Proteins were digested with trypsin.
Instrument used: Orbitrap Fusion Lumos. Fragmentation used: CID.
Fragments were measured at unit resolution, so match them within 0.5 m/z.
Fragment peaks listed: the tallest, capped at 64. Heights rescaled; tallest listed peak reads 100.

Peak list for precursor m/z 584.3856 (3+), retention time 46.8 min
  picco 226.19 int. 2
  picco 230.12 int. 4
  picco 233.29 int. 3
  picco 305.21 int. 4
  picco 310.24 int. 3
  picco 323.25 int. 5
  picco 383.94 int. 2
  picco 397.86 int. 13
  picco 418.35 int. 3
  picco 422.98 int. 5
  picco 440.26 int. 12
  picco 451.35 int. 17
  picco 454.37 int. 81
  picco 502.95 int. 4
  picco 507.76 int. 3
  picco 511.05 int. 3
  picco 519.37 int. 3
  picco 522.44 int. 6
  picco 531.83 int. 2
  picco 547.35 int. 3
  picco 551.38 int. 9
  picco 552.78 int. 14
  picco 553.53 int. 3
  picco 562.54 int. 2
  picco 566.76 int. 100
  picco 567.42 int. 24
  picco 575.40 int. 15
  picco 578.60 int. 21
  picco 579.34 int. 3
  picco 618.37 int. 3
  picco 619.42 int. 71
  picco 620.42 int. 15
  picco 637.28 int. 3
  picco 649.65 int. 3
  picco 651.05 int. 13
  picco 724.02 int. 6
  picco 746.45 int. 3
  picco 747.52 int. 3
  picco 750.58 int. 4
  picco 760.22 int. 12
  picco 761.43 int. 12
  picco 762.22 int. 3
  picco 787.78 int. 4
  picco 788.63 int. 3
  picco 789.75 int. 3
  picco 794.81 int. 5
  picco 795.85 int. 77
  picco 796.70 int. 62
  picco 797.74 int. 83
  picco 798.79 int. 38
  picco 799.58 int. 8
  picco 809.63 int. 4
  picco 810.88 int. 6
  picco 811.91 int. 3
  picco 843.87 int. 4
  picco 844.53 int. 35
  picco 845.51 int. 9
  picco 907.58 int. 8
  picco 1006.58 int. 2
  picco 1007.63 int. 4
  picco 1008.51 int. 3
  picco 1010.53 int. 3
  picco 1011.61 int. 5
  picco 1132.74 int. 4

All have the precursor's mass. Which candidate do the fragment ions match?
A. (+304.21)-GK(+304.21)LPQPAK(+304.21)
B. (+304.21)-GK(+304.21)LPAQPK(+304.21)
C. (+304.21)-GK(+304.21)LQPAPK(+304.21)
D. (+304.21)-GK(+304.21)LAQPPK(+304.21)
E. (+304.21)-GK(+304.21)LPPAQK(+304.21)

The answer is A, (+304.21)-GK(+304.21)LPQPAK(+304.21). The matched b and y ions number 16 for A, 11 for B, 13 for C, 11 for D and 13 for E.

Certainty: 0.98
Annotated peaks: 397.86 is b2(2+); 422.98 is y5(2+); 451.35 is y1; 454.37 is b3(2+); 502.95 is b4(2+); 522.44 is y2; 566.76 is b5(2+); 578.60 is precursor-H2O(3+); 619.42 is y3; 620.42 is y3 13C; 651.05 is b7(2+); 747.52 is y4; 844.53 is y5; 845.51 is y5 13C; 907.58 is b3; 1132.74 is b5